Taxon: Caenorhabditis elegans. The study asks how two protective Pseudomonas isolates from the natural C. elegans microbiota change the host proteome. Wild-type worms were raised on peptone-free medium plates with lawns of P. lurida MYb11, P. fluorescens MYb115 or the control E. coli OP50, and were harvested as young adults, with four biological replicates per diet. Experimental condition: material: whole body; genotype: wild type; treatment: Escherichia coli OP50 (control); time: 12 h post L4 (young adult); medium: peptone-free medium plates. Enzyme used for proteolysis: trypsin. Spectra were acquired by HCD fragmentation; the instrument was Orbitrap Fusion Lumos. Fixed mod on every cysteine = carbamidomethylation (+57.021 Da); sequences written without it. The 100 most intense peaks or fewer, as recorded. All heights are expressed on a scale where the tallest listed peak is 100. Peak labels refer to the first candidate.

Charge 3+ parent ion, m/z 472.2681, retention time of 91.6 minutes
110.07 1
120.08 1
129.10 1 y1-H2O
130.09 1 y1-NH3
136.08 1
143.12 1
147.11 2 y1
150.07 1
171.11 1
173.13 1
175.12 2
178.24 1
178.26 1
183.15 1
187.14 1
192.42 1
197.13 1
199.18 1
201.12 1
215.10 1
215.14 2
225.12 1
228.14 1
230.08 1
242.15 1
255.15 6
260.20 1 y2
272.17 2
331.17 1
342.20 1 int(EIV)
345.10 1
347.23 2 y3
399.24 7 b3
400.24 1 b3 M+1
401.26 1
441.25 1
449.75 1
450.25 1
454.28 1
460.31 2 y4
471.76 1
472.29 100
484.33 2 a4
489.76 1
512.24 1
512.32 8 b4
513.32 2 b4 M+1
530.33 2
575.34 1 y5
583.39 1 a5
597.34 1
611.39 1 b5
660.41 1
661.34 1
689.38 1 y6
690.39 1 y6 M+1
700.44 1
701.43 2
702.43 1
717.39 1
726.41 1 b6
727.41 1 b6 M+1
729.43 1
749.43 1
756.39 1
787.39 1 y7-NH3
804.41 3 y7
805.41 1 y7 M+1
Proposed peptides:
#1 RLEIVDNDISLK (confident)
Modifications: none | Elemental formula: C61H107N17O21 | Monoisotopic mass: 1413.7827 Da | Measured neutral mass: 1413.782 Da | Order not shown by the fragments: R1-E3